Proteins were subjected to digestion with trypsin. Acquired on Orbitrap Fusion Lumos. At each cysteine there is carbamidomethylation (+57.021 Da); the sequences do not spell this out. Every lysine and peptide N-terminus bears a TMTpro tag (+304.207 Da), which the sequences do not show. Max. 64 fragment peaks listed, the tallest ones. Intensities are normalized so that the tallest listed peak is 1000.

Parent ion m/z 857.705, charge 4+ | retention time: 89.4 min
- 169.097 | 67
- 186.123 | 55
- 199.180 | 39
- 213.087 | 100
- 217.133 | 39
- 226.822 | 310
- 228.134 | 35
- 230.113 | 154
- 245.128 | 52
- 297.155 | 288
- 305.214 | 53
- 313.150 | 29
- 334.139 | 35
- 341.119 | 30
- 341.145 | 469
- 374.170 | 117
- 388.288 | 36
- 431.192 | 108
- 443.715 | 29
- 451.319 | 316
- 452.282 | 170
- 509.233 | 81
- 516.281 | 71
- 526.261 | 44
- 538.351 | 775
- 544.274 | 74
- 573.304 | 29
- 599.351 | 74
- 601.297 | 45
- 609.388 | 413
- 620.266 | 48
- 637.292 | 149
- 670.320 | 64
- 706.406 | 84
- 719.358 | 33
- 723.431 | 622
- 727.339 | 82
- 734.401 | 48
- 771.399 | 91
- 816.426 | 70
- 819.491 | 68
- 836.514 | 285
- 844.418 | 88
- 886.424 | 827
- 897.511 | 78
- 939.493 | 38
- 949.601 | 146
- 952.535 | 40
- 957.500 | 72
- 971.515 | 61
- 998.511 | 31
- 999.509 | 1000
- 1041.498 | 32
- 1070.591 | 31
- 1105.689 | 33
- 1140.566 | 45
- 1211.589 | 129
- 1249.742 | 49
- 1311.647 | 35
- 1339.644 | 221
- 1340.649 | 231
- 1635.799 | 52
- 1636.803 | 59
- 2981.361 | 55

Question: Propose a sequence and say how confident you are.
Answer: {"FFGDDLPDQPAQPFEGLGSGVIINASK": "99%"}

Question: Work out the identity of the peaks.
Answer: 169.097 -> internal-PA, 213.087 -> internal-PD, 217.133 -> internal-PF-CO, 228.134 -> internal-IN, 245.128 -> internal-PF, 297.155 -> internal-QPA, 305.214 -> whole tag, 334.139 -> internal-FEG, 341.145 -> internal-PDQ, 374.170 -> internal-PFE, 431.192 -> internal-PFEG, 451.319 -> y1, 452.282 -> b1, 509.233 -> internal-PDQPA, 538.351 -> y2, 544.274 -> internal-PFEGL, 599.351 -> b2, 601.297 -> internal-PFEGLG, 609.388 -> y3, 637.292 -> internal-PDQPAQ, 670.320 -> internal-PAQPFE, 706.406 -> y4-NH3, 723.431 -> y4, 771.399 -> b4, 819.491 -> y5-NH3, 836.514 -> y5, 886.424 -> b5, 949.601 -> y6, 971.515 -> a6, 999.509 -> b6, 1105.689 -> y8, 1211.589 -> b8, 1249.742 -> y10, 1311.647 -> a9, 1339.644 -> b9, 1340.649 -> b9 isotope, 1635.799 -> b12, 1636.803 -> b12 isotope